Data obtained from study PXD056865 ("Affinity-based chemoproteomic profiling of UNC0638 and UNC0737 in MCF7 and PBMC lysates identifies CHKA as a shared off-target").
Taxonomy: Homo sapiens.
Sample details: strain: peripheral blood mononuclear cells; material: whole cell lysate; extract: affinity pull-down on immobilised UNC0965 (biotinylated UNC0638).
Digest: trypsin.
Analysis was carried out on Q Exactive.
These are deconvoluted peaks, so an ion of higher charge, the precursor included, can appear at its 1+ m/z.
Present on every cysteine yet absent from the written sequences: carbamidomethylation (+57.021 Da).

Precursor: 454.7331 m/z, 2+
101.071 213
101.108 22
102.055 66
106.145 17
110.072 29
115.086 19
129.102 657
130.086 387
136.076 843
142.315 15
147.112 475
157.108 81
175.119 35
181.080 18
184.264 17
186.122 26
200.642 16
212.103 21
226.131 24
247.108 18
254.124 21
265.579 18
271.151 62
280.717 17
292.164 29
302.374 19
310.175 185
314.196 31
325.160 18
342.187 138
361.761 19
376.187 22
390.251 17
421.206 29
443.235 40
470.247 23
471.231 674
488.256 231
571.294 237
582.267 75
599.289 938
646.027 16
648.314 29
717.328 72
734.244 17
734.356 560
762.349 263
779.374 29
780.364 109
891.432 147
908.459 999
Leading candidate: RNAEQYK - confident, 99%
Monoisotopic mass: 907.4512 Da; Precursor error: +0.5 ppm; Bonds covered: 5 of 6; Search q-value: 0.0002; Residues whose order the peaks leave open: R1-N2
Matched peaks: 908.46 (precursor); 599.29 (b5); 136.08 (imm. Y); 471.23 (b4); 129.10 (y1-H2O); 734.36 (a6); 147.11 (y1); 130.09 (y1-NH3); 762.35 (b6); 571.29 (a5); 101.07 (imm. Q); 310.18 (y2); 342.19 (b3); 582.27 (b5-NH3); 102.06 (imm. E); 271.15 (b2); 443.24 (a4); 314.20 (a3); 421.21 (y3-NH3); 292.16 (y2-H2O); 101.11 (imm. K); 254.12 (b2-NH3); 325.16 (b3-NH3)